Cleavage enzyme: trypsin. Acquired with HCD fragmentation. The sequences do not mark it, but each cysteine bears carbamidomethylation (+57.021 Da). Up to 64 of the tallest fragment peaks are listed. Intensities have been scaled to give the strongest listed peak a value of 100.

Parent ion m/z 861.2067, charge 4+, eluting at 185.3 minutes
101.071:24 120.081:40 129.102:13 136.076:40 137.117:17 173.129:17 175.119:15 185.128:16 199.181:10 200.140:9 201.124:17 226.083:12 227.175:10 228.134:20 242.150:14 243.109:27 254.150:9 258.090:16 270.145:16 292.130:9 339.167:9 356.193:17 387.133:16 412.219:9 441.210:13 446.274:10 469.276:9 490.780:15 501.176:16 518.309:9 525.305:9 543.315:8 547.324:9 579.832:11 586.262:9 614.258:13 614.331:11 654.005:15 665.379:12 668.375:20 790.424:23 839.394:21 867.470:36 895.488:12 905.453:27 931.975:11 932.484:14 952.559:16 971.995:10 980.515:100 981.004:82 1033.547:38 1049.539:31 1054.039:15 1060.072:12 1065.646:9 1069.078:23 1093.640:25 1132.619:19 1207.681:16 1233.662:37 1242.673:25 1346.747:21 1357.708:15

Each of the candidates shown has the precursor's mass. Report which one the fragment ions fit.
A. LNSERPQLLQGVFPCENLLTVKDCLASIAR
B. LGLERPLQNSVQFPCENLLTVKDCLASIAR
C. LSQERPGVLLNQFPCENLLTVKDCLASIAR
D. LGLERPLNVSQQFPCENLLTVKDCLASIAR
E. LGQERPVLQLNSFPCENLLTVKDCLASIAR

(C)
b and y ions matched in the spectrum: 15 for A, 15 for B, 20 for C, 15 for D and 14 for E.

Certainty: very strong, 99%
Matched peaks: immonium Q (101.071), immonium F (120.081), a2 (173.129), y1 (175.119), int. LA (185.128), int. LL-CO (199.181), int. LN-CO (200.140), b2 (201.124), int. LL (227.175), int. LN (228.134), int. NQ (243.109), int. PGV (254.150), int. PC (258.090), b6²⁺ (356.193), int. PCE (387.133), y4 (446.274), int. LLNQ (469.276), b9²⁺ (490.780), int. PCEN (501.176), b10²⁺ (547.324), int. PCENL (614.258), b5 (614.331), y17³⁺ (654.005), b12²⁺ (668.375), y7 (790.424), b8 (867.470), y8 (905.453), y16²⁺ (931.975), y16²⁺ iso1 (932.484), y17-NH3²⁺ (971.995), y9 (1033.547), y18²⁺ (1054.039), a10 (1065.646), b10 (1093.640), y10 (1132.619), b11 (1207.681), y11 (1233.662), y12 (1346.747), y24-NH3²⁺ (1357.708)